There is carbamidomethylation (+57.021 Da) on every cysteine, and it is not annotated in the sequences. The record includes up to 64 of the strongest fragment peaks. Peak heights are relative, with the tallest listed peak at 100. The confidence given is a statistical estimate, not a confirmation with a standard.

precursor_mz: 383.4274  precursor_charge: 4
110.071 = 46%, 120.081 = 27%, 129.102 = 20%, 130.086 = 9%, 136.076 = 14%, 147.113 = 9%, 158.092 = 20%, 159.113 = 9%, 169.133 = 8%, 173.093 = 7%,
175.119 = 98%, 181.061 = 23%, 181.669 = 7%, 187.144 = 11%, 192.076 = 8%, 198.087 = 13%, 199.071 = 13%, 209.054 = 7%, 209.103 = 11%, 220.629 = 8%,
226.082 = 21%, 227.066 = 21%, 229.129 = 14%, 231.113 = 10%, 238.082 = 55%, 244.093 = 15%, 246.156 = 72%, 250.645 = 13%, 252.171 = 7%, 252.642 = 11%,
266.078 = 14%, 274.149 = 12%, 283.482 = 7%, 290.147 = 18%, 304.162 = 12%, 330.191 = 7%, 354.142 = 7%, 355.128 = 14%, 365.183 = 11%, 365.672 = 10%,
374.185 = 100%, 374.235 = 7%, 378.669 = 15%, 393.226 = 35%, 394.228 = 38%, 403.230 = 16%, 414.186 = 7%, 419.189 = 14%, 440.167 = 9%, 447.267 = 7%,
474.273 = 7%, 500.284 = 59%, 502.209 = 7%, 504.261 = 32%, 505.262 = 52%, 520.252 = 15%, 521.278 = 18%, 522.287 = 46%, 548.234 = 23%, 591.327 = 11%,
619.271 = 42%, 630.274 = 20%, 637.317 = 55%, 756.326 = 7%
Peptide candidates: {"M[Oxidation]IKDAEAHAEEDR": 0.99}
Theoretical neutral mass: 1529.6780 Da
Error: +1.6 ppm
Intensity explained: 21%
Measured neutral mass: 1529.680 Da
Residues the ladder does not order: M1-E6
Peak assignments: [(110.071, "imm H"), (158.092, "y1-NH3"), (175.119, "y1"), (290.147, "y2"), (378.669, "y6 2+"), (414.186, "y7 2+"), (419.189, "y3"), (548.234, "y4"), (619.271, "y5"), (756.326, "y6")]

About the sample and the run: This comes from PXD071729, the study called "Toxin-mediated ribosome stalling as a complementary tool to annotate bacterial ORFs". Biological source: Mycobacterium tuberculosis H37Rv. Protease for the digest: trypsin. Tandem mass spectra were obtained on Orbitrap Eclipse.